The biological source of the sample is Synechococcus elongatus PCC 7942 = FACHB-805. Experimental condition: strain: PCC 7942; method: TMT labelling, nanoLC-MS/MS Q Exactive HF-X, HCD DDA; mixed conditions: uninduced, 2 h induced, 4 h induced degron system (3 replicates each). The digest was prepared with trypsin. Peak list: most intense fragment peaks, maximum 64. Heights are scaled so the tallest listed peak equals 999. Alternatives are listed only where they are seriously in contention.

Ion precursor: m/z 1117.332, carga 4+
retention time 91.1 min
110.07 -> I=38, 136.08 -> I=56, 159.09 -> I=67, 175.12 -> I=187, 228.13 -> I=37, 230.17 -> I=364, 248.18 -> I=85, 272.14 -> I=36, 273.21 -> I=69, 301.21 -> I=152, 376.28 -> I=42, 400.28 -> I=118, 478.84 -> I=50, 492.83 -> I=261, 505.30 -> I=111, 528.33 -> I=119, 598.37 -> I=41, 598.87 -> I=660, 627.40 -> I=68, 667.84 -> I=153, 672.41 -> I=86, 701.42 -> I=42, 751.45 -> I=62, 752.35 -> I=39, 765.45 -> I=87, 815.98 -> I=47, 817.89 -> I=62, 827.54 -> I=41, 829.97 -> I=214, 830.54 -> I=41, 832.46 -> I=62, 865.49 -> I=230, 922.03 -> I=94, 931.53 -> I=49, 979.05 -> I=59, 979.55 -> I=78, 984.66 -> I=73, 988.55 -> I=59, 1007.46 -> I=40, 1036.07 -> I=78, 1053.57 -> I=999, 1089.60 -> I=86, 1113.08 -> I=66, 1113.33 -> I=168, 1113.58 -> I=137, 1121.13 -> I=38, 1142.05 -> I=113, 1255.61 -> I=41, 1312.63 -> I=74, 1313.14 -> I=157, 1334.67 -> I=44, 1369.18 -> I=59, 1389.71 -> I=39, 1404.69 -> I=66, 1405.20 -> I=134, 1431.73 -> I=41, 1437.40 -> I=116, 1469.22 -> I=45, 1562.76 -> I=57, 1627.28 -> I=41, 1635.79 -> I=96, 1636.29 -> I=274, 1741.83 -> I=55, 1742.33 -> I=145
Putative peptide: [+229.1629]-AVQVK[+229.1629]PDFWEAINNLGLVSYEQGDRNQALNYWNR - 0.99
PTMs: a TMT 6/10/11-plex tag on the N-terminus and a TMT 6/10/11-plex tag on K5
Formula: C196[13C]8H307N53[15N]2O58
Matched intensity: 71%
Bond coverage: 20 of 33
Residues whose order the peaks leave open: P6-D7, L17-V18, S19-E21, Q22-D24, R25-L29, N30-N33
Fragment ions: 136.08 imm. Y, 159.09 imm. W, 175.12 y1+, 228.13 VQ internal, 230.17 cleaved tag, 272.14 y2-NH3+, 273.21 a1+, 301.21 b1+, 400.28 b2+, 492.83 b5++, 528.33 b3+, 598.87 b7++, 627.40 b4+, 667.84 y10++, 672.41 b8++, 752.35 y5+, 765.45 b9++, 817.89 y13++, 829.97 b10++, 865.49 b11++, 922.03 b12++, 979.05 b13++, 979.55 b13++ M+1, 984.66 b5+, 1007.46 y16++, 1036.07 b14++, 1113.08 parent-NH3++++, 1113.33 parent-NH3++++ M+1, 1113.58 parent-NH3++++ M+2, 1121.13 b16++, 1142.05 y19++, 1255.61 y21++, 1312.63 y22++, 1313.14 y22++ M+1, 1334.67 y10+, 1369.18 y23++, 1404.69 y24++, 1405.20 y24++ M+1, 1469.22 y25++, 1627.28 y27-NH3++, 1635.79 y27++, 1636.29 y27++ M+1, 1741.83 y29++, 1742.33 y29++ M+1